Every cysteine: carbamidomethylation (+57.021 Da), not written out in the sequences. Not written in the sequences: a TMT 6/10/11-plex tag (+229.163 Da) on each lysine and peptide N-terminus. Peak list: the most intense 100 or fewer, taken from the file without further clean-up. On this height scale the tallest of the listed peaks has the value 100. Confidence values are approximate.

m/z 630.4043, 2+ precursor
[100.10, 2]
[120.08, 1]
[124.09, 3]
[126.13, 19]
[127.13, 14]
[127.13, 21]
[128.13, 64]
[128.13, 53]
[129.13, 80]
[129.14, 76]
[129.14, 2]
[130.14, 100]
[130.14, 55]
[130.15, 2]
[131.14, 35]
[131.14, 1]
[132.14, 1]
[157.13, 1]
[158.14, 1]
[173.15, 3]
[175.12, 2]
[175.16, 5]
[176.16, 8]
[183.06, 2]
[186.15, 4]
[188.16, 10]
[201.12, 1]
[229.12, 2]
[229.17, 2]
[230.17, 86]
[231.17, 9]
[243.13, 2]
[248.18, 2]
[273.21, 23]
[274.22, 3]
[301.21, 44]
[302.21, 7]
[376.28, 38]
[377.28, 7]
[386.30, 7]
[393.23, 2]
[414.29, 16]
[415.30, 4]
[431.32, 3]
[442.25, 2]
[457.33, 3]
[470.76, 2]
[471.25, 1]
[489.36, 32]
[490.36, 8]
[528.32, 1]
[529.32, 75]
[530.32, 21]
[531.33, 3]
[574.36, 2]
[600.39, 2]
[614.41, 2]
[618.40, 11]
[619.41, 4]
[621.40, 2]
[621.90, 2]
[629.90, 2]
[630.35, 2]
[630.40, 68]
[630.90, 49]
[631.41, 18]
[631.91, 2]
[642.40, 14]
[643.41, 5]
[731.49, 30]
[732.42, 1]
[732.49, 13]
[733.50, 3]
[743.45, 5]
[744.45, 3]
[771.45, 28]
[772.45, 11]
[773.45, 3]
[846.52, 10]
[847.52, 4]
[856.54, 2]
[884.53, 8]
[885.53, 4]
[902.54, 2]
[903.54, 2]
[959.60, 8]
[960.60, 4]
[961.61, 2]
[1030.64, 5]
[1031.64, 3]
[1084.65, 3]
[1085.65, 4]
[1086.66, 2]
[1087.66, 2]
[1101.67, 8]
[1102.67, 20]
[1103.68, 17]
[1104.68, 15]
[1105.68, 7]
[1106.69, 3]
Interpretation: unassigned
Measured neutral mass: 1258.794 Da

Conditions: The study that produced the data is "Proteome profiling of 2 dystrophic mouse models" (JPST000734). Sample: Mus musculus. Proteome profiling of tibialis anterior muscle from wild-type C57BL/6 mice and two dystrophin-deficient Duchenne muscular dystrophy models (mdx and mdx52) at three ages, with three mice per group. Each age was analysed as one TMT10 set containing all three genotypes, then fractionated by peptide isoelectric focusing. Recorded for this sample: strain: C57BL/6 background; material: tibialis anterior muscle; health: mixed: healthy and Duchenne muscular dystrophy models; time: 80 weeks of age; multiplexed genotypes: wild type, mdx, mdx52 (3 mice each); fraction: IEF fraction 43. Digestion: trypsin. Spectra were recorded on Q Exactive using HCD fragmentation.